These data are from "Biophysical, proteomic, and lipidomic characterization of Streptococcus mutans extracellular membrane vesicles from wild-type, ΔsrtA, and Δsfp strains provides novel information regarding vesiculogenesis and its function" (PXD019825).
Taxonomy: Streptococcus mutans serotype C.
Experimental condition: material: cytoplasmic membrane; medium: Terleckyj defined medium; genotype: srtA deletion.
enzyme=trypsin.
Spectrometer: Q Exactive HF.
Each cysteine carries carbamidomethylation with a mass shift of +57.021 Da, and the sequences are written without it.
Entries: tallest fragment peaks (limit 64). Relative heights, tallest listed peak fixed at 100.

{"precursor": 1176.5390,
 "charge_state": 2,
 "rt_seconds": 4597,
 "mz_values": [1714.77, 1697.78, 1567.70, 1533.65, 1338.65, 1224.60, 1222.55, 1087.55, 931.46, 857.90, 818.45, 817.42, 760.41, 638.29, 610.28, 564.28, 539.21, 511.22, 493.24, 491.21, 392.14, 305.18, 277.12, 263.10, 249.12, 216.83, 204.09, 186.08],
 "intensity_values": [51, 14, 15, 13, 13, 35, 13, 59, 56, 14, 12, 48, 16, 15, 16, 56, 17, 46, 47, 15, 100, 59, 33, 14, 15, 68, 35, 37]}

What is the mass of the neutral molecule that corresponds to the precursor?
2351.063 Da, found by subtracting 1.00728 from the m/z and multiplying the difference by 2.

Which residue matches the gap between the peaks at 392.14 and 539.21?
The peaks are 147.07 apart, matching phenylalanine (F) with residue mass 147.07.

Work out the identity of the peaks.
392.14 [b3]; 1087.55 [y12]; 305.18 [y3]; 564.28 [y6]; 931.46 [y10]; 1714.77 [y17]; 817.42 [y9]; 493.24 [y5]; 511.22 [a4]; 1224.60 [y13]; 277.12 [b2]; 539.21 [b4]; 610.28 [a5]; 760.41 [y8]; 638.29 [b5]; 249.12 [a2]; 1567.70 [y16]; 491.21 [int. EDFV]; 857.90 [y17^2]; 1697.78 [y17-NH3]; 263.10 [int. DF]; 1338.65 [y14]

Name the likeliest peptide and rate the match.
FEDFVFNDNHGVNGPVAGMSAK (prob. 0.99)

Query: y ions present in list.
y3, y5, y6, y8, y9, y10, y12, y13, y14, y16 and y17.

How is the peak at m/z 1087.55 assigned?
Ion y12 is the peak at m/z 1087.55: the last 12 residues (GVNGPVAGMSAK), charge 1+.

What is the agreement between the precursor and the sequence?
The m/z should be 1176.5393 in theory, so the error is -0.3 ppm.